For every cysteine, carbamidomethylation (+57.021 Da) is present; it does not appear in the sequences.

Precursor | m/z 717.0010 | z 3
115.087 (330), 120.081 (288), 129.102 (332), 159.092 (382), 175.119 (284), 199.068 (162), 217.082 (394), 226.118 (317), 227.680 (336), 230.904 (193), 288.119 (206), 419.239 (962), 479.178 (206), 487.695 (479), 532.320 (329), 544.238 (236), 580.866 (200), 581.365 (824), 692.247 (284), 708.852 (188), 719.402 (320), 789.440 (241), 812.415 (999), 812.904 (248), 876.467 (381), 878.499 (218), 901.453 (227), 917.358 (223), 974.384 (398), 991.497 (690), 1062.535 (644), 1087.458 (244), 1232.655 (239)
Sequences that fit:
#1 SYHGSCPQGLADSAWIPFR 99%
PTMs: only the fixed ones
Elemental formula: C96H137N27O28S
Calculated mass: 2147.9847 Da
Matched intensity: 57%
Bond coverage: 10 of 18
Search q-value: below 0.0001
Protein match: C-type mannose receptor 2 (MRC2, Q9UBG0)
Protein positions: 1256-1274
Specificity: one end was not made by the enzyme
Assigned peaks: 175.119 -> y1+, 419.239 -> y3+, 532.320 -> y4+, 789.440 -> y6+, 876.467 -> y7+, 991.497 -> y8+, 1062.535 -> y9+, 1232.655 -> y11+, 692.247 -> b6+, 917.358 -> b8+, 974.384 -> b9+, 487.695 -> b9++, 1087.458 -> b10+, 544.238 -> b10++, 479.178 -> b9-NH3++, 226.118 -> PQ internal, 120.081 -> F immonium, 159.092 -> W immonium

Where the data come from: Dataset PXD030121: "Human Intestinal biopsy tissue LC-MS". The biological material was derived from Homo sapiens. Proteomic analysis of colon biopsy tissue from ulcerative colitis patients, comparing responders and non-responders to infliximab, and severe versus mild disease without infliximab history. The aim is to identify candidate drug targets and predictors of non-response to infliximab. Recorded for this sample: material: colon biopsy tissue; clinical group: severe ulcerative colitis; treatment: none (no infliximab history). Protease: trypsin. Instrument: Orbitrap Exploris 480, HCD.